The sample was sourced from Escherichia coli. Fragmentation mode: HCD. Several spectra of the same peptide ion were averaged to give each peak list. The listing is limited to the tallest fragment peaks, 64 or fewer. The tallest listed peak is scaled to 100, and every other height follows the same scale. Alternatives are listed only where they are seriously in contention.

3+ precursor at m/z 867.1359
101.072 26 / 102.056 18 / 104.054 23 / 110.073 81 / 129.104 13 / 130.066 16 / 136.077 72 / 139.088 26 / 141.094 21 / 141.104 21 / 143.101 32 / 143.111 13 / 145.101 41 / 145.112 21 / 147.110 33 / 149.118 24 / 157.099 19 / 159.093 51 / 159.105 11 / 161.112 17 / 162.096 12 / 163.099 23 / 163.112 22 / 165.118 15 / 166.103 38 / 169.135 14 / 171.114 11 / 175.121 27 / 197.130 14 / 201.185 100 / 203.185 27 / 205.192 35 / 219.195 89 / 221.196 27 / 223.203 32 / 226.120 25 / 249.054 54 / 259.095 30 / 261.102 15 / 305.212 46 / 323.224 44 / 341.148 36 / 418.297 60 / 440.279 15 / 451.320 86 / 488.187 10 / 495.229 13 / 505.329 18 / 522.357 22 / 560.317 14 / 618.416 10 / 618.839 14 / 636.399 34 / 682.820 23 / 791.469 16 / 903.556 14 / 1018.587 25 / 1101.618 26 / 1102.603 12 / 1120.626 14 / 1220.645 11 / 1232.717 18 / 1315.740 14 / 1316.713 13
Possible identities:
1. [+304.2054]-LSLGDLDTLMPQDM[+15.9949]INAK[+304.2054] 0.75
2. [+304.2054]-LSLGDLDTLM[+15.9949]PQDMINAK[+304.2054] 0.20
The doubt is over which residue is modified.
Taxon: Escherichia coli
Assigned peaks, assuming the first: 101.072 -> immonium Q | 104.054 -> immonium M | 305.212 -> whole tag | 418.297 -> b1 | 451.320 -> y1 | 505.329 -> b2 | 522.357 -> y2 | 618.416 -> b3 | 618.839 -> y8++ | 636.399 -> y3 | 903.556 -> b6 | 1018.587 -> b7 | 1101.618 -> b8-H2O | 1102.603 -> b8-H2O iso1 | 1232.717 -> b9